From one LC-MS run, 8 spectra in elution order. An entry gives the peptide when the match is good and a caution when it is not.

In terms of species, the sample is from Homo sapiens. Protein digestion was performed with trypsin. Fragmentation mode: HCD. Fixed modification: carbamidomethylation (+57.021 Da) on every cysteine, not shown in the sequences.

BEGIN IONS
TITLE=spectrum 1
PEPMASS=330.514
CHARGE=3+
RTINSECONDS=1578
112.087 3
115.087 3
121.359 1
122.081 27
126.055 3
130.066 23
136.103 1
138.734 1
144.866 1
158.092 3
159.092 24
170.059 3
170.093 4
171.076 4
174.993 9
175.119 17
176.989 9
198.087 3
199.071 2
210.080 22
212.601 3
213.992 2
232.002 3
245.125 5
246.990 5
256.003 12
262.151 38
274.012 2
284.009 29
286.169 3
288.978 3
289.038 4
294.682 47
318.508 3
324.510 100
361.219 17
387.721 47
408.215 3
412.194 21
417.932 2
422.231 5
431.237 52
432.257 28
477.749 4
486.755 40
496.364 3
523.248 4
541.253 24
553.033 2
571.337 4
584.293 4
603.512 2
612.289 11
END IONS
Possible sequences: {"QSWRAVSR": "very high, 99%"}
Elemental formula: C42H68N16O12; Residues the ladder does not order: none
Peak assignments:
112.087,imm R-NH3
158.092,y1-NH3
159.092,imm W
175.119,y1
198.087,b2-H2O
199.071,b2-NH3
245.125,y2-NH3
262.151,y2
286.169,y5-NH3++
294.682,y5++
324.510,p-H2O+++
361.219,y3
387.721,y6++
408.215,b7++
422.231,y7-H2O++
431.237,y7++
432.257,y4
541.253,b4-NH3
612.289,b5-NH3

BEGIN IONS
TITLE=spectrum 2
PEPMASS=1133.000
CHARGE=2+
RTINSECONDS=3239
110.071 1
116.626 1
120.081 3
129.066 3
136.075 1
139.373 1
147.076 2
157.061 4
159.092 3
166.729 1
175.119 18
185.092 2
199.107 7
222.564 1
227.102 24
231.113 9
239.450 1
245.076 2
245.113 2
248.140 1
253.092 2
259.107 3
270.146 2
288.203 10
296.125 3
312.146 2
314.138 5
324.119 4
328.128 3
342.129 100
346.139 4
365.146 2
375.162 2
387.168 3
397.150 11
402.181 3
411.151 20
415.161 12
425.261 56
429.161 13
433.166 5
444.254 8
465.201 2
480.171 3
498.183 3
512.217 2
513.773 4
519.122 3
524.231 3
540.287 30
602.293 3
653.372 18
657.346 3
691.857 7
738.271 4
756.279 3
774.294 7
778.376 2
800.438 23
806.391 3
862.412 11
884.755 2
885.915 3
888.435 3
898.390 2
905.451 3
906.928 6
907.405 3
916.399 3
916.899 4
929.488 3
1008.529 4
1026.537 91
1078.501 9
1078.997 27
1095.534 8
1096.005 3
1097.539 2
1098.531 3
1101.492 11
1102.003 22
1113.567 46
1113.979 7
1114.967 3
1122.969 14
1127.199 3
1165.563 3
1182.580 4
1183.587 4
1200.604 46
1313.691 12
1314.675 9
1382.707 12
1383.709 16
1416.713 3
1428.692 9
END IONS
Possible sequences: {"Q(+0.98)FSSPEDCLSSPEFLDHIR": "high, 85%", "none of these": "very low, 15%"}
Elemental formula: C98H145N25O35S; Protein's organism: Homo sapiens; Residues the ladder does not order: Q1-C8
Peak assignments:
110.071,imm H
120.081,imm F
175.119,y1
185.092,internal-SP
199.107,internal-PE-CO
227.102,internal-PE
245.076,internal-ED
253.092,internal-DH
259.107,b2-H2O
288.203,y2
296.125,internal-SPE-H2O
314.138,internal-SPE
324.119,internal-PED-H2O
342.129,internal-PED
346.139,b3-H2O
425.261,y3
429.161,internal-SPED
433.166,b4-H2O
540.287,y4
653.372,y5
657.346,y11++
774.294,b7-H2O
800.438,y6
929.488,y7
1008.529,y8-H2O
1026.537,y8
1113.567,y9
1182.580,y10-H2O
1183.587,y10-H2O M+1
1200.604,y10
1313.691,y11

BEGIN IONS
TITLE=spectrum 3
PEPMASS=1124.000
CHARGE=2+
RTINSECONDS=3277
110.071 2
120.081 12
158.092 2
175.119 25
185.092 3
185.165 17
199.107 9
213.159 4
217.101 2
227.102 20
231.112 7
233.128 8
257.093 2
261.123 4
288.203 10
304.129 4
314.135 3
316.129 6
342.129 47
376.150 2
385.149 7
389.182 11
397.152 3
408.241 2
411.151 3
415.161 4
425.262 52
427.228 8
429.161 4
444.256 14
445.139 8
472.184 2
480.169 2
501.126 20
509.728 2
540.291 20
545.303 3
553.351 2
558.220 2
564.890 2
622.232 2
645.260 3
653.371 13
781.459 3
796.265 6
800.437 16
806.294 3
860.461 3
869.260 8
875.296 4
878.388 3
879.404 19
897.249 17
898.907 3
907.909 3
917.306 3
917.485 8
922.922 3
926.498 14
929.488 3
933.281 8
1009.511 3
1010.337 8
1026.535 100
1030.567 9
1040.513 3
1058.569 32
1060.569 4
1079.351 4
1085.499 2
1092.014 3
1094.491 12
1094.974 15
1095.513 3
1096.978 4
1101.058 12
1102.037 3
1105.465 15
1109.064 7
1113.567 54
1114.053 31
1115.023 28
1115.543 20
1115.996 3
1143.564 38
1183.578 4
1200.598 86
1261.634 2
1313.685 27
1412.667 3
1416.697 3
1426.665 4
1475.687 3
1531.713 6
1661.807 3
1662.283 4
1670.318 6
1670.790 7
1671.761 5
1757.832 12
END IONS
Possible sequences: {"(-17.03)-QFSSPEDCLSSPEFLDHIR": "very high, 99%"}
Elemental formula: C98H143N25O34S; Protein's organism: Homo sapiens; Residues the ladder does not order: Q1-C8
Peak assignments:
110.071,imm H
120.081,imm F
158.092,y1-NH3
175.119,y1
185.092,internal-SP
199.107,internal-PE-CO
227.102,internal-PE
231.112,a2
288.203,y2
314.135,internal-SPE
342.129,internal-PED
415.161,b4-H2O
425.262,y3
429.161,internal-SPED
540.291,y4
653.371,y5
800.437,y6
898.907,y15-H2O++
917.306,b8-NH3
929.488,y7
1009.511,y8-NH3
1026.535,y8
1113.567,y9
1183.578,y10-NH3
1200.598,y10
1313.685,y11

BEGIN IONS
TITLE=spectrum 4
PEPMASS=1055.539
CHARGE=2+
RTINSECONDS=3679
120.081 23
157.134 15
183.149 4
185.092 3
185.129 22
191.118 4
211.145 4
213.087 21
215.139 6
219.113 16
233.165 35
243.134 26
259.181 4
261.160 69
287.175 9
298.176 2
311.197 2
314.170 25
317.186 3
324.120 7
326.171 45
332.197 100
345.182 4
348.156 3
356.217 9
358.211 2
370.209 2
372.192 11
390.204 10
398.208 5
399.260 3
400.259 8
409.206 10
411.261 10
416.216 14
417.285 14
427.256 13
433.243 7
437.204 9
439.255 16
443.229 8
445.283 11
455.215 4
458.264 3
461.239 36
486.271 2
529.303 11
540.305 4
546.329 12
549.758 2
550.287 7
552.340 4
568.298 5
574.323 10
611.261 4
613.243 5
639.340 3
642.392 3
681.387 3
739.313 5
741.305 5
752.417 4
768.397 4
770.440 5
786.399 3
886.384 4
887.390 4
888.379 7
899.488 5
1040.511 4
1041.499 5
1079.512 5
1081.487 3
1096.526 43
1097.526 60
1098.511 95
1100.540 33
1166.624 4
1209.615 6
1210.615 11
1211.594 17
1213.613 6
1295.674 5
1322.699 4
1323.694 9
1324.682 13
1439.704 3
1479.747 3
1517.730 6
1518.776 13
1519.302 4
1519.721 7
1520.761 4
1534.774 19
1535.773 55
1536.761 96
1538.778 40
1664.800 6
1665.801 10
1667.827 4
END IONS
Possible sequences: {"LFALEPDLLPLFQYN(+0.98)CR": "high, 95%", "LFALEPDLLPLFQ(+0.98)YNCR": "very low, 5%"}
The fragments leave the site open.
Elemental formula: C99H148N22O27S; Protein's organism: Homo sapiens; Residues the ladder does not order: L1-F2, P10-L11, Y14-R17
Peak assignments (best match):
120.081,imm F
233.165,a2
261.160,b2
314.170,internal-ALE
326.171,internal-PDL
332.197,b3
358.211,internal-PLF
417.285,a4
439.255,internal-PDLL
445.283,b4
455.215,internal-LEPD
461.239,internal-FALE
486.271,internal-PLFQ
546.329,a5
549.758,y8++
574.323,b5
613.243,y4
741.305,y5
768.397,b7-H2O
786.399,b7
888.379,y6
899.488,b8
1081.487,y8-NH3
1098.511,y8
1211.594,y9
1324.682,y10
1439.704,y11
1519.721,y12-NH3
1536.761,y12
1665.801,y13

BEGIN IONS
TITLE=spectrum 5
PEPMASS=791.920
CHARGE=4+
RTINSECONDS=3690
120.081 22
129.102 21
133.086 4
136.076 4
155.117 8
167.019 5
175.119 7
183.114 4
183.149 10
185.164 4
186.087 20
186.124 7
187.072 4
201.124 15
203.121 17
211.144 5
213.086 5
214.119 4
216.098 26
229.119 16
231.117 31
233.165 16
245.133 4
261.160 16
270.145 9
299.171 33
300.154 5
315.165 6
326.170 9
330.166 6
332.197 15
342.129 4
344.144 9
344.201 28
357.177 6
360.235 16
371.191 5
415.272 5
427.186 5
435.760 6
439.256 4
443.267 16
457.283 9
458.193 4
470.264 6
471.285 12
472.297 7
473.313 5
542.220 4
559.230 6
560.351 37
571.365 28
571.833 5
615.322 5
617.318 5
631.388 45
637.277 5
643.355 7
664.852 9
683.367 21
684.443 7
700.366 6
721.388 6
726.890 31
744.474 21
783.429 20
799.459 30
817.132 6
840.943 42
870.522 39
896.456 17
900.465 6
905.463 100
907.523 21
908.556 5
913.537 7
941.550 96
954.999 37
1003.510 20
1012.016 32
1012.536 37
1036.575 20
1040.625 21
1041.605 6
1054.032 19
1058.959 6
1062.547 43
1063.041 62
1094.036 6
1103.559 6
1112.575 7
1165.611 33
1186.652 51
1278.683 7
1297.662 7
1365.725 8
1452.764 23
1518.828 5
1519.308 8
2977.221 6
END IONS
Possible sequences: {"KVMLVIDAAVTN(+0.98)VEDLSSLEEYLASLGRK": "high, 85%", "KVMLVIDAAVTNVEDLSSLEEYLASLGRK with an M+1 precursor": "very low, 5%"}
The extra dalton could be deamidation or an isotope peak.
Elemental formula: C139H234N34O47S; Protein's organism: Homo sapiens; Residues the ladder does not order: K1-L4, T11-N12, G27-K29
Peak assignments (best match):
129.102,y1-H2O
136.076,imm Y
183.114,internal-VT-H2O
187.072,internal-DA
201.124,internal-VT
203.121,internal-VM-CO
211.144,b2-NH3
229.119,internal-ID
231.117,internal-VM
245.133,internal-ML
300.154,internal-IDA
330.166,internal-SLE
344.144,internal-N(+0.98)VE
344.201,internal-VML
357.177,internal-DAAV
360.235,y3
371.191,internal-IDAA
435.760,b8++
443.267,internal-VMLV
457.283,internal-MLVI
471.285,b9++
472.297,b4
473.313,y4
560.351,y5
571.365,b5
631.388,y6
683.367,y12++
684.443,b6
726.890,y13++
744.474,y7
783.429,y14++
799.459,b7
840.943,y15++
870.522,b8
896.456,y16-H2O++
900.465,b17++
905.463,y16++
907.523,y8
941.550,b9
954.999,y17++
1003.510,y18-H2O++
1036.575,y9
1040.625,b10
1054.032,y19-H2O++
1063.041,y19++
1103.559,y20-H2O++
1112.575,y20++
1165.611,y10
1278.683,y11
1297.662,y24++
1365.725,y12
1452.764,y13

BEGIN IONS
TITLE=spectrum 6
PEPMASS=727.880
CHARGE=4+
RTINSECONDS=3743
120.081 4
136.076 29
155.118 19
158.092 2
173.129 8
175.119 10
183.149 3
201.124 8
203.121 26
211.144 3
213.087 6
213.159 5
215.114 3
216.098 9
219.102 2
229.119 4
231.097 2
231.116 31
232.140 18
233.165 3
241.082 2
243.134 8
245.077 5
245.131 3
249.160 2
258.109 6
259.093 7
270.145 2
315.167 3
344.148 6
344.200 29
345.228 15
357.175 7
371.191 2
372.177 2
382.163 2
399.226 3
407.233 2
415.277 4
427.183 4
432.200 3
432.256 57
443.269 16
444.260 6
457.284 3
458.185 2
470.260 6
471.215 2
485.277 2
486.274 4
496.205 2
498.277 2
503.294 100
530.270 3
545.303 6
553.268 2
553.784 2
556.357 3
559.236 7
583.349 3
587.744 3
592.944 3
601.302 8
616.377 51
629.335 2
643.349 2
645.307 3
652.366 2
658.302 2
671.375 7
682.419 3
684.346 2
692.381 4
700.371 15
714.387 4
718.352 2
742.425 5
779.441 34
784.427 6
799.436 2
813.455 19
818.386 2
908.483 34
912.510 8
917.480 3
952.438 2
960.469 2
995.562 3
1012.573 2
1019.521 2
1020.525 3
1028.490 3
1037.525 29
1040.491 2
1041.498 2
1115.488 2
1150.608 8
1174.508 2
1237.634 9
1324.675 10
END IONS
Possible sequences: {"VMLVIDAAVTNVEDLSSLEEYLASLGR with an M+1 precursor": "moderate, 80%", "VMLVIDAAVTN(+0.98)VEDLSSLEEYLASLGR": "very low, 10%"}
The extra dalton could be deamidation or an isotope peak.
Protein's organism: Homo sapiens
Peak assignments (best match):
136.076,imm Y
158.092,y1-NH3
173.129,internal-VT-CO
175.119,y1
201.124,internal-VT
203.121,a2
213.159,internal-LV
215.114,y2-NH3
216.098,internal-TN
229.119,internal-ID
231.097,internal-EE-CO
231.116,b2
232.140,y2
241.082,internal-EE-H2O
243.134,internal-LE
245.077,internal-ED
245.131,internal-ML
258.109,internal-DAA
259.093,internal-EE
315.167,internal-VTN
344.148,internal-VED
344.200,b3
345.228,y3
357.175,internal-DAAV
371.191,internal-IDAA
372.177,internal-LEE
399.226,internal-VIDA
415.277,a4
432.256,y4
443.269,b4
457.284,internal-MLVI
458.185,internal-NVED
503.294,y5
556.357,b5
616.377,y6
671.375,b6
779.441,y7
813.455,b8
908.483,y8
995.562,b10-H2O
1019.521,y9-H2O
1020.525,y9-H2O M+1
1037.525,y9
1150.608,y10
1237.634,y11
1324.675,y12

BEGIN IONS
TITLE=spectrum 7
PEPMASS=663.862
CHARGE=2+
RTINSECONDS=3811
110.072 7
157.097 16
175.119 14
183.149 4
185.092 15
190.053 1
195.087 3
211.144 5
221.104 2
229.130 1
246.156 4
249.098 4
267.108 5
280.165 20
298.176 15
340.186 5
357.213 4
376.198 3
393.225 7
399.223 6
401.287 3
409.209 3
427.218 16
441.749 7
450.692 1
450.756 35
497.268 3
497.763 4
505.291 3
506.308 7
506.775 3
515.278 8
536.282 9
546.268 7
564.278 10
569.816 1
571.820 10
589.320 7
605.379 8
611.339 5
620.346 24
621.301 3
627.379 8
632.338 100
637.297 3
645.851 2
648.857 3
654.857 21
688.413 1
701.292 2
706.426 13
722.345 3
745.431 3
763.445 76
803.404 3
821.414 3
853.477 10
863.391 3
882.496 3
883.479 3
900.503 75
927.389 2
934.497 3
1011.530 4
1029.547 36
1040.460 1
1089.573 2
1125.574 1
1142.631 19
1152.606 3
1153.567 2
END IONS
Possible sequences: {"SPLEHGTVLFAR": "very high, 99%"}
Elemental formula: C60H95N17O17; Protein's organism: Homo sapiens; Residues the ladder does not order: none
Peak assignments:
110.072,imm H
157.097,a2
175.119,y1
183.149,internal-PL-CO
185.092,b2
195.087,internal-HG
211.144,internal-PL
229.130,y2-NH3
246.156,y2
249.098,internal-EH-H2O
267.108,internal-EH
280.165,b3-H2O
298.176,b3
340.186,internal-PLE
376.198,y3-NH3
393.225,y3
399.223,a4
409.209,b4-H2O
427.218,b4
441.749,y8-H2O++
450.756,y8++
506.308,y4
515.278,y9++
536.282,a5
546.268,b5-H2O
564.278,b5
571.820,y10++
605.379,y5
611.339,y11-H2O++
620.346,y11++
621.301,b6
654.857,p-H2O++
688.413,y6-H2O
706.426,y6
722.345,b7
745.431,y7-H2O
763.445,y7
803.404,b8-H2O
821.414,b8
882.496,y8-H2O
883.479,y8-NH3
900.503,y8
934.497,b9
1011.530,y9-H2O
1029.547,y9
1142.631,y10
1152.606,b11

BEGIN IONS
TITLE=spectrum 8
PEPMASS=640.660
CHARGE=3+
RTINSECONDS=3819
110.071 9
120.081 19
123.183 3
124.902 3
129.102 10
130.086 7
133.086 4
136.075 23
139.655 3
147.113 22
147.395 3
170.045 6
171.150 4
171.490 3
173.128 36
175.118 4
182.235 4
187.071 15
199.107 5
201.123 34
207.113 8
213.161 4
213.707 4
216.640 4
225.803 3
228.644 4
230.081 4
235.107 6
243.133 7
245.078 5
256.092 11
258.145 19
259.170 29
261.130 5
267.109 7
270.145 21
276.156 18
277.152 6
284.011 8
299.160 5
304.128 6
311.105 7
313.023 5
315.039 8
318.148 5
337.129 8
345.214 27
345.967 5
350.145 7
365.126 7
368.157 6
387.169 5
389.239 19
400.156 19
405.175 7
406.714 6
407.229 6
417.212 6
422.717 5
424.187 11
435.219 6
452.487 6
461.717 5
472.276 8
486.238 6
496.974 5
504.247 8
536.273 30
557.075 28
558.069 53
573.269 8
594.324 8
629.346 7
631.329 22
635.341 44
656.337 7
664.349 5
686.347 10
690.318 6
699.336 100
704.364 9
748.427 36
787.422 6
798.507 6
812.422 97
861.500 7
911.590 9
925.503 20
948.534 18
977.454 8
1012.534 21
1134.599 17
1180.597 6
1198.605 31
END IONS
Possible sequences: {"LSSFSTVGESLLYM(+15.99)LEK": "very high, 99%"}
Elemental formula: C86H138N18O29S; Protein's organism: Homo sapiens; Residues the ladder does not order: L1-S2, S3-F4, S5-V7, G8-E9
Peak assignments:
120.081,imm F
129.102,y1-H2O
130.086,y1-NH3
136.075,imm Y
147.113,y1
173.128,a2
187.071,internal-GE
201.123,b2
207.113,internal-SF-CO
235.107,internal-SF
243.133,internal-LE
258.145,y2-H2O
270.145,b3-H2O
276.156,y2
277.152,internal-LY
311.105,internal-YM(+15.99)
389.239,y3
406.714,y6++
407.229,a4
417.212,b4-H2O
424.187,internal-LYM(+15.99)
435.219,b4
472.276,y4-CH4SO
504.247,b5-H2O
536.273,y4
635.341,y5-CH4SO
699.336,y5
704.364,b7-H2O
748.427,y6-CH4SO
812.422,y6
861.500,y7-CH4SO
925.503,y7
948.534,y8-CH4SO
977.454,b10-H2O
1012.534,y8
1134.599,y10-CH4SO
1180.597,y10-H2O
1198.605,y10